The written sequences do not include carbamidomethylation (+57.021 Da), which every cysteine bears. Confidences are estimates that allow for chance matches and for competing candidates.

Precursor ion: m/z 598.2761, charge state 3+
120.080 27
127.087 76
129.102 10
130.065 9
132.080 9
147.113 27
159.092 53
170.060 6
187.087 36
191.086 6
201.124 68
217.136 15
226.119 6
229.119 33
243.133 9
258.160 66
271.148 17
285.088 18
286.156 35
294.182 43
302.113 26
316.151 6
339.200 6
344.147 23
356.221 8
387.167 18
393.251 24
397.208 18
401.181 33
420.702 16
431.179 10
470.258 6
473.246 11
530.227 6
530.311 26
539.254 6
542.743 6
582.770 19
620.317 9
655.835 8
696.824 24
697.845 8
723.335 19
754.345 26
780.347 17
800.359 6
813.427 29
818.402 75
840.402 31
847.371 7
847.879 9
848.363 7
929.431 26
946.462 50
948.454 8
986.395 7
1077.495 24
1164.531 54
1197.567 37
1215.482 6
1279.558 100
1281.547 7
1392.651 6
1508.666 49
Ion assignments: 120.080 immonium F | 129.102 y1-H2O | 147.113 y1 | 159.092 immonium W | 201.124 internal DL-CO | 229.119 internal DL | 258.160 a2 | 286.156 b2 | 294.182 y2 | 302.113 internal WD | 316.151 internal LDS | 344.147 internal DLD | 393.251 y3 | 401.181 b3 | 431.179 internal DLDS | 530.227 internal WDLD | 530.311 y4 | 539.254 y8(2+) | 582.770 y9(2+) | 696.824 y11(2+) | 754.345 y12(2+) | 818.402 y6 | 847.371 b7 | 929.431 y7-NH3 | 946.462 y7 | 1077.495 y8 | 1164.531 y9 | 1279.558 y10 | 1392.651 y11
Candidate: VWDLDSMQCQHVFK
How sure: firm
PTMs: only the fixed ones
Formula: C79H117N21O23S2
Precursor mass error: -0.4 ppm
Bond coverage: 11 of 13
Observed mass: 1791.806 Da
Order not fixed by the main ion series: V1-W2, C9-Q10

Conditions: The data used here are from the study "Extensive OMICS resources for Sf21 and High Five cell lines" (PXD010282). Organisms in this study: Spodoptera frugiperda and Trichoplusia ni. Conditions of this sample: strain: High Five; material: cells; extract: tryptic peptides, high pH reversed-phase prefractionated; method: MaxQuant Andromeda peak list, HCD FTMS. The digesting enzyme was trypsin. Where isotope peaks gave a fragment's charge, it was converted to its singly charged m/z.